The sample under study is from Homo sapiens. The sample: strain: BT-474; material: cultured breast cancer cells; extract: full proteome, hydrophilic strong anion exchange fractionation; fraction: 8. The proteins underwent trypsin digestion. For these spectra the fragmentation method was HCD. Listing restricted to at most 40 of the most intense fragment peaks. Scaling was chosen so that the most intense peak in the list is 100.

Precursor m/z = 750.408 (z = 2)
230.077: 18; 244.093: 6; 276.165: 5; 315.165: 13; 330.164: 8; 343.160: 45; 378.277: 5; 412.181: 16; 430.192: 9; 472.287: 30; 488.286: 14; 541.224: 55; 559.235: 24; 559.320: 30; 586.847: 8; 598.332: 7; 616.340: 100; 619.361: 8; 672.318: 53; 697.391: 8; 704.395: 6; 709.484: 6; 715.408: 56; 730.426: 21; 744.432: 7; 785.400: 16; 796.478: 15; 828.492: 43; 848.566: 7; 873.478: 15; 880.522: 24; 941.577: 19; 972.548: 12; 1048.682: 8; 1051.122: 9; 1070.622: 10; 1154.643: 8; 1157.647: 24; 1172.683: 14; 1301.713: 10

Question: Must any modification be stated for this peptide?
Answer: Modified: yes (carbamylation on the N-terminus).

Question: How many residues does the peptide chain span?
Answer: Residues: 14.

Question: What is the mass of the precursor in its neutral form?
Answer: Evaluating 2 × (m/z − 1.00728) gives 1498.801 Da.

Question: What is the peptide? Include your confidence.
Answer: {"(+43.01)-GEISELLVGSPSIR": 0.99}

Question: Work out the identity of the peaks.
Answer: b2 at 230.077 | a3 at 315.165 | EIS internal at 330.164 | b3 at 343.160 | b4-H2O at 412.181 | b4 at 430.192 | y4 at 472.287 | b5-H2O at 541.224 | b5 at 559.235 | y5 at 559.320 | y6-H2O at 598.332 | y6 at 616.340 | b6 at 672.318 | y7-H2O at 697.391 | y7 at 715.408 | b7 at 785.400 | y8 at 828.492 | y9 at 941.577 | y10 at 1070.622 | y11 at 1157.647